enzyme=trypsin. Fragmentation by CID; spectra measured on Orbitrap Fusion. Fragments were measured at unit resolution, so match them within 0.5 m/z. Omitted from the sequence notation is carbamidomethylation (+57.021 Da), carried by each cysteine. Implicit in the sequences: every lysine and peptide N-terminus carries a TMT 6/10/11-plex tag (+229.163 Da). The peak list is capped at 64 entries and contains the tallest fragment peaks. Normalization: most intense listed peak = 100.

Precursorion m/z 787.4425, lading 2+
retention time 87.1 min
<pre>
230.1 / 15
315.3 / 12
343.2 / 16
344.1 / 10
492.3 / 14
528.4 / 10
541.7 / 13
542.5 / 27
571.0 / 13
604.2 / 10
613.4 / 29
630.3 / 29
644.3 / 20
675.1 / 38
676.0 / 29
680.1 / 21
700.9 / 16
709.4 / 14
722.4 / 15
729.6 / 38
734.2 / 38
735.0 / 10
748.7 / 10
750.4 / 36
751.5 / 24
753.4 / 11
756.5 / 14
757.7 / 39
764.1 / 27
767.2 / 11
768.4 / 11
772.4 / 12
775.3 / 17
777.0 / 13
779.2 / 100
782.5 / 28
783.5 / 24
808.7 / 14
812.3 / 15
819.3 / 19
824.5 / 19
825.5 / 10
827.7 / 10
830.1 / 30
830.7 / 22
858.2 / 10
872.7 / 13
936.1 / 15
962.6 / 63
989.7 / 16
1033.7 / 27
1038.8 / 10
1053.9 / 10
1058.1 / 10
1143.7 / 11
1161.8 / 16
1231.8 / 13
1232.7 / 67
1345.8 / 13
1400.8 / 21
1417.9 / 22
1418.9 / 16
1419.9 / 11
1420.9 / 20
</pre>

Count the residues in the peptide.
Residues: 12.

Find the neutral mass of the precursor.
1572.870 Da [(m/z − 1.00728) × 2].

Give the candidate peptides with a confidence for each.
LAQAHGFQGFLR (secure, 98%)

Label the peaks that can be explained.
y4 (492.3), y7 +GFQ (824.5), y11 (1231.8), b1 +L (343.2), b3 +AQ (542.5), b4 +A (613.4), b5 +H (750.4), y10-NH3 (1143.7), a1 (315.3), a5 (722.4), y7 isotope (825.5)

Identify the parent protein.
Spectrin beta chain, non-erythrocytic 2 (SPTBN2, O15020), residues 1168 to 1179.

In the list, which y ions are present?
y4, y7 and y11.

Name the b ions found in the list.
b1, b3, b4 and b5.